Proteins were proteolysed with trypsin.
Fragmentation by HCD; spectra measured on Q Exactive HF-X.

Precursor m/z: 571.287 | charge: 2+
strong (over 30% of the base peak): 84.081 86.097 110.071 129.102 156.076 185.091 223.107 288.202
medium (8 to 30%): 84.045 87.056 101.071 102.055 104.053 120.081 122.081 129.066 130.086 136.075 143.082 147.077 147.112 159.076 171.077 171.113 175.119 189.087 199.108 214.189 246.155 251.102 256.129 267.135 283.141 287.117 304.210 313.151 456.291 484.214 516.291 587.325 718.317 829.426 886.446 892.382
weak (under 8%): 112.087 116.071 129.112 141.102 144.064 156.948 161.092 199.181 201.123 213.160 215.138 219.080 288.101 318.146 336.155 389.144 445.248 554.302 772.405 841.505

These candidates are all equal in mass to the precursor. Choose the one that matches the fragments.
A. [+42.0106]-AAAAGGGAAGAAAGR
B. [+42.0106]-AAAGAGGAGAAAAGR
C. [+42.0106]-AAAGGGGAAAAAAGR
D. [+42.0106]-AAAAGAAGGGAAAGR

Choose C, [+42.0106]-AAAGGGGAAAAAAGR.

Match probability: 99%
Peak labels: 185.09: b2, 175.12: y1, 886.45: y12, 256.13: b3, 516.29: y6, 829.43: y11, 587.33: y7, 313.15: b4, 484.21: b7, 772.41: y10, 445.25: y5, 129.11: imm(R), 112.09: imm(R-NH3)